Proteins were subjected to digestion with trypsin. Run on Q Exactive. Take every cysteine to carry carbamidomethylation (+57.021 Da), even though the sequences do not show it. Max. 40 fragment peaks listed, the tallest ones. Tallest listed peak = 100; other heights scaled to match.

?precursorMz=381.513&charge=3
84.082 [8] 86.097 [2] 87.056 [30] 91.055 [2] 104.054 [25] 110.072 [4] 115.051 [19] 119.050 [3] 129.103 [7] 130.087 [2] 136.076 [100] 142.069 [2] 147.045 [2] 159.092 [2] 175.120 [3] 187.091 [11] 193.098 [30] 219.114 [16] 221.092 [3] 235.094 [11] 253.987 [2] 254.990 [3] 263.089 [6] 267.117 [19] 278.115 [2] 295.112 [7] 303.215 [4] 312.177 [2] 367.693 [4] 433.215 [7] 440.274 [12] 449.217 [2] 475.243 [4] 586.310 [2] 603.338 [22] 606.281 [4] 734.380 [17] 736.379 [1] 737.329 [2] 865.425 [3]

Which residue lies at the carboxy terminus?
Lysine, K.

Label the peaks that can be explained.
84.082 immonium K-NH3, 87.056 a2, 104.054 immonium M, 110.072 immonium H, 115.051 b2, 129.103 y1-H2O, 130.087 y1-NH3, 136.076 immonium Y, 193.098 GY-CO internal, 221.092 GY internal, 235.094 MM-CO internal, 263.089 MM internal, 267.117 YM-CO internal, 278.115 b3, 295.112 YM internal, 303.215 y2, 367.693 y5 2+, 433.215 y6 2+, 440.274 y3, 586.310 y4-NH3, 603.338 y4, 734.380 y5, 865.425 y6

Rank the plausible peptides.
GGYMMYHRK
Match probability: 99%